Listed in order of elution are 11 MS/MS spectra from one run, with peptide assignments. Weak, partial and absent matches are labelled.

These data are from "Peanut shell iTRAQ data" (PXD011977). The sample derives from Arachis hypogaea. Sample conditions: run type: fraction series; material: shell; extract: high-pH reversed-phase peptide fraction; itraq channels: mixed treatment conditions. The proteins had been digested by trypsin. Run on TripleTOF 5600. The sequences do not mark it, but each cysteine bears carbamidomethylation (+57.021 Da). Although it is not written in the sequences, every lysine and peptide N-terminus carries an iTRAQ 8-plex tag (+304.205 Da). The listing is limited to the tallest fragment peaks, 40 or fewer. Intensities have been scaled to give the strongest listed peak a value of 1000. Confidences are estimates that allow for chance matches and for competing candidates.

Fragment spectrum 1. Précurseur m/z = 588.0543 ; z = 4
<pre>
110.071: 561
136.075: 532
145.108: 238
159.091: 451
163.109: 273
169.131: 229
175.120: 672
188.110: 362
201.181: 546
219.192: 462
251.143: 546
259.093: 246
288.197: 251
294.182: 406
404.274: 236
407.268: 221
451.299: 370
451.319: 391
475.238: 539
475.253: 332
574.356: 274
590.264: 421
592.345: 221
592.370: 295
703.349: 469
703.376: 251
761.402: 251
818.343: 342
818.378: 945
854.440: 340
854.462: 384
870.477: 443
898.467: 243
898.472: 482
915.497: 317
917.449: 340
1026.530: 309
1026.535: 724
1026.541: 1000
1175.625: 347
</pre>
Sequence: RN(+0.98)ANHQPPVLVDLDWNR
Assignment confidence: tentative
Other contenders: RNAN(+0.98)HQPPVLVDLDWNR [tentative]; R(+0.98)NANHQPPVLVDLDWNR [speculative]
Peak labels under the best match:
  1026.541 b6
  818.378 y6
  175.120 y1
  110.071 immonium H
  475.238 y3
  898.472 b5
  703.349 y5
  159.091 immonium W
  870.477 a5
  590.264 y4
  294.182 internal PPV
  917.449 y7

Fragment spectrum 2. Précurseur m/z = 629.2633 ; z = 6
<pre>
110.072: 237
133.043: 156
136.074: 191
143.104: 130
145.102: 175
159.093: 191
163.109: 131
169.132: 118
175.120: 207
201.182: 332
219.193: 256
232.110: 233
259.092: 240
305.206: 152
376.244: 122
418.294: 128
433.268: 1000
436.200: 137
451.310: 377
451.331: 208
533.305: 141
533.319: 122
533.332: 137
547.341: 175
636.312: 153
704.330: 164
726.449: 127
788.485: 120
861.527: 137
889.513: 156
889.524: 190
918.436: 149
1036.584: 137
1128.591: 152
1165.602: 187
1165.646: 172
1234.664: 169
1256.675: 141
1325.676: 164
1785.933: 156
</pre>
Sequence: RAPPYFECVCVDTFDHCPASCNSCVCTR isolated at M+1
Assignment confidence: fair
Other contenders: RAPPYFECVCVDTFDHCPASCN(+0.98)SCVCTR [speculative]
Peak labels under the best match:
  110.072 immonium H
  175.120 y1
  136.074 immonium Y
  889.524 b5
  1165.646 b7
  1325.676 b8
  133.043 immonium C(cam)
  436.200 y3
  1036.584 b6
  861.527 a5
  726.449 b4

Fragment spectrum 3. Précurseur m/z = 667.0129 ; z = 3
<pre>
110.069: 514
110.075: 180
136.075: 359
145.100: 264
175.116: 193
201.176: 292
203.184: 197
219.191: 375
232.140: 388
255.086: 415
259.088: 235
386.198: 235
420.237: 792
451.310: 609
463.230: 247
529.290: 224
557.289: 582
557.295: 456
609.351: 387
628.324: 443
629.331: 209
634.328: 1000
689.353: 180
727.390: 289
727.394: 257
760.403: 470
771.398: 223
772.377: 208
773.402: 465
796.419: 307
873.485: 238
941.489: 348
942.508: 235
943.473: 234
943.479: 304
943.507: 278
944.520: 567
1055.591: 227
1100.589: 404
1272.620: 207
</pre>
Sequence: DHAVSELGIYGTYLR isolated at M+1
Assignment confidence: firm
Other contenders: none
Peak labels:
  420.237 b1
  110.069 immonium H
  557.295 b2
  628.324 b3
  136.075 immonium Y
  796.419 b5-H2O
  943.479 b6
  943.507 y8 iso1
  727.394 b4
  463.230 b6-H2O^2
  942.508 y8
  1055.591 y9
  629.331 b3 iso1
  175.116 y1

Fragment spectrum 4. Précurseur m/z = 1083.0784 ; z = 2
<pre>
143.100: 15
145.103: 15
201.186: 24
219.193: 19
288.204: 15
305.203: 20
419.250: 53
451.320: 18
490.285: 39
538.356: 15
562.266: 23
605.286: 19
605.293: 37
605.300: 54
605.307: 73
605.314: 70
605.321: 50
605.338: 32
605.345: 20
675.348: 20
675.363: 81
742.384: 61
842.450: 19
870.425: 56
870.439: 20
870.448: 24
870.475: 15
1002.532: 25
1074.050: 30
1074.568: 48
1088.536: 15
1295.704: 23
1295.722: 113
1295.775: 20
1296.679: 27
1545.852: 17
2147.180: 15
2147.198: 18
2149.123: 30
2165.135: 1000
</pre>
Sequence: NAN(+0.98)HQPPVLVDLSWNR
Assignment confidence: good
Other contenders: none
Peak labels:
  2165.135 prec
  675.363 y5
  742.384 b4
  419.250 b1
  605.321 b3
  1074.568 prec-NH3^2
  490.285 b2
  1074.050 prec-H2O^2
  1002.532 y8
  562.266 y4
  1295.704 y11
  870.439 b5

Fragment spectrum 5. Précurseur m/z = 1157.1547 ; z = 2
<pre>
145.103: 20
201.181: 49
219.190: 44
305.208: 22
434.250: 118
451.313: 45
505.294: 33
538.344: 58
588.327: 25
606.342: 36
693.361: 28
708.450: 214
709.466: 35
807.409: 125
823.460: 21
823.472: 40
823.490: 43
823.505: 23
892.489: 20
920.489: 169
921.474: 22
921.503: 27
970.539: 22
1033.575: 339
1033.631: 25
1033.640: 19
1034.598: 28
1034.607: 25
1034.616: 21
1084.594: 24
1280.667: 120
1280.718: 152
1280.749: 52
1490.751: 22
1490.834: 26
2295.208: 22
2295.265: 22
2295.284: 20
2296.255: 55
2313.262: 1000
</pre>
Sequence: EATSNLLPVNFN(+0.98)GLSK
Assignment confidence: good
Other contenders: none
Peak labels:
  2313.262 prec
  1033.575 b7
  708.450 y4
  920.489 b6
  1280.718 y9
  807.409 b5
  434.250 b1
  538.344 y2
  451.313 y1
  823.490 y5
  606.342 b3
  505.294 b2
  693.361 b4
  1490.834 b11
  588.327 b3-H2O
  1084.594 y7
  305.208 tag ion
  970.539 y6

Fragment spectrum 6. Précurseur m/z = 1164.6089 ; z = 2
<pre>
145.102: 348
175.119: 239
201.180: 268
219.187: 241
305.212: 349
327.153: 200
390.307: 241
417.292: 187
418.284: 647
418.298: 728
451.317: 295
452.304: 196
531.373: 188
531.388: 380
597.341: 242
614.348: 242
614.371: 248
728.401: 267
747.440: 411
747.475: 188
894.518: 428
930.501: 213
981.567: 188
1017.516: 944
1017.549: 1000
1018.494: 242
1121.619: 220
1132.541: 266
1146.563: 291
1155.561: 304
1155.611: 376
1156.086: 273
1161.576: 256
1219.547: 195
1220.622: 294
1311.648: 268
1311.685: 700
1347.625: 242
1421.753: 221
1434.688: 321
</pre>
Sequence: LLSEFSQSN(+0.98)STTNPTQLR
Assignment confidence: good
Other contenders: none
Peak labels:
  1017.549 y9
  418.298 b1
  1311.685 b9
  894.518 b5
  531.388 b2
  1155.611 prec-H2O^2
  305.212 tag ion
  1434.688 y13
  1156.086 prec-NH3^2
  728.401 y6
  1132.541 y10
  614.371 y5
  597.341 y5-NH3
  1347.625 y12
  390.307 a1
  175.119 y1
  930.501 y8
  981.567 b6

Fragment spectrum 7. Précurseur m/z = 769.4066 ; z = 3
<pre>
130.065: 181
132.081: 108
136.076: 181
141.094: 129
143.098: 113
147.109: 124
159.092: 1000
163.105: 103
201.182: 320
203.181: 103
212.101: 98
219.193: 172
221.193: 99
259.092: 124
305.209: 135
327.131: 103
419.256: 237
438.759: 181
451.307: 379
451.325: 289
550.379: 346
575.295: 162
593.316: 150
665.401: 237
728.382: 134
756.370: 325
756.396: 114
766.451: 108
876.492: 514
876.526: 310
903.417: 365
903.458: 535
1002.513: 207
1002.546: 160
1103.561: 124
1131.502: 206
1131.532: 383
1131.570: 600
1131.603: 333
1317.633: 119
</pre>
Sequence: NSSYFVEWIPNN(+0.98)VK
Assignment confidence: tentative
Other contenders: NSSYFVEWIPN(+0.98)NVK [tentative]
Peak labels under the best match:
  159.092 immonium W
  1131.570 b7
  903.458 b5
  550.379 y2
  876.526 y5
  451.325 y1
  665.401 y3
  419.256 b1
  1002.513 b6
  136.076 immonium Y
  438.759 y5^2
  593.316 b3
  1103.561 a7
  1317.633 b8
  756.396 b4
  327.131 internal PNN(+0.98)
  212.101 internal PN

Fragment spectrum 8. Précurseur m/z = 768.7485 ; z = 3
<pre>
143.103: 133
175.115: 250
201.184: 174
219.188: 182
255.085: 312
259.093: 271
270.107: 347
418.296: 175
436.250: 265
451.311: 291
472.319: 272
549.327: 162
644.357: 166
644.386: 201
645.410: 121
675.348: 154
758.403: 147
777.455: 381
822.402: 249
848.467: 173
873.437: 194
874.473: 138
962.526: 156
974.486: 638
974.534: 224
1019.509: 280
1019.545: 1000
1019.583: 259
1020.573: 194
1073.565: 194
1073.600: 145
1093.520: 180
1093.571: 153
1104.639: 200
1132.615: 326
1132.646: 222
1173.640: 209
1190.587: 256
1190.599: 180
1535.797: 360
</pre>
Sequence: MLLDAGGGIVVTNDGN(+0.98)AILR
Assignment confidence: fair
Other contenders: MLLDAGGGIVVTN(+0.98)DGNAILR [speculative]
Peak labels under the best match:
  1019.545 b8
  974.486 y9
  777.455 b4
  472.319 y4
  436.250 b1
  1132.646 b9
  1104.639 a9
  873.437 y8
  1073.565 y10
  549.327 b2
  962.526 b7

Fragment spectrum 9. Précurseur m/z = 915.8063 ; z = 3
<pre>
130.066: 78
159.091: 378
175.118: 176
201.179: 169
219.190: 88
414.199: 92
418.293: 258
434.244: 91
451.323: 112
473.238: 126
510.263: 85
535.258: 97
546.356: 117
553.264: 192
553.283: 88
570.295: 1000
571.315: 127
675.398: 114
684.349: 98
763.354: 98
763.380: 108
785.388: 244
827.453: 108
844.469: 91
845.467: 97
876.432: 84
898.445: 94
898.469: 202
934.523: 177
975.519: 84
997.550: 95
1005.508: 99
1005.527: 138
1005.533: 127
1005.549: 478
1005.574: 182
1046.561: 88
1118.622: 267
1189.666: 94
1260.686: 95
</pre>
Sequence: IQESTAALAAADDWVLTNPPSNR isolated at M+1
Assignment confidence: firm
Other contenders: none
Peak labels:
  570.295 y5
  1005.549 b7
  159.091 immonium W
  1118.622 b8
  418.293 b1
  785.388 y7
  898.469 y8
  553.264 y5-NH3
  934.523 b6
  175.118 y1
  473.238 y4
  546.356 b2
  675.398 b3
  684.349 y6
  845.467 b5-H2O
  1260.686 b10
  997.550 y9
  1189.666 b9

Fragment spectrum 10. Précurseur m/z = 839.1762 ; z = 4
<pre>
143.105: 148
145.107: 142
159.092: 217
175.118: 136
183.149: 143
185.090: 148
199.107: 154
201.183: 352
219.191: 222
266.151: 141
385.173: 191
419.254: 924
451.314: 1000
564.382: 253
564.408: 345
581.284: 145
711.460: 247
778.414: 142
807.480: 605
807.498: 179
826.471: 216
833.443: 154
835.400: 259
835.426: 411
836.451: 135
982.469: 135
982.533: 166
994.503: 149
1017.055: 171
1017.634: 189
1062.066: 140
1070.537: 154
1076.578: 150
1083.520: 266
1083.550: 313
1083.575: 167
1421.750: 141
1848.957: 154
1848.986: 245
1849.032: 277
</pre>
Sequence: NPFDGFTPSVPTGETLTFADEN(+0.98)FIK
Assignment confidence: tentative
Other contenders: NPFDGFTPSVPTGETLTFADENFIK isolated at M+1 [tentative]
Peak labels under the best match:
  451.314 y1
  419.254 b1
  835.426 b5
  564.408 y2
  1083.550 b7
  711.460 y3
  385.173 internal PTGE
  994.503 y15^2
  778.414 b4

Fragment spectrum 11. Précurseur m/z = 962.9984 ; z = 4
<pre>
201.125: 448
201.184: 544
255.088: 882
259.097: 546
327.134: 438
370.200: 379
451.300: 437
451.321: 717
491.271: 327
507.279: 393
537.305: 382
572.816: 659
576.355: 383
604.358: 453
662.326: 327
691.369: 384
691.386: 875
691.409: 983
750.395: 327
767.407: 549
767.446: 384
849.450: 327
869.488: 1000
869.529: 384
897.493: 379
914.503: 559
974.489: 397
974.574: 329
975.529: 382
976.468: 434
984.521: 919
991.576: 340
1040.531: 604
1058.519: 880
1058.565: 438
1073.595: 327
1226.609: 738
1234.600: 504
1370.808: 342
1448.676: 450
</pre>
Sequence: ASDIPWVALIGQSVSIATAQSGSAGAENSLETAWR isolated at M+1
Assignment confidence: tentative
Other contenders: none
Peak labels:
  691.386 b4
  1448.676 y14
  976.468 y8
  1370.808 b10
  662.326 y5
  1073.595 b7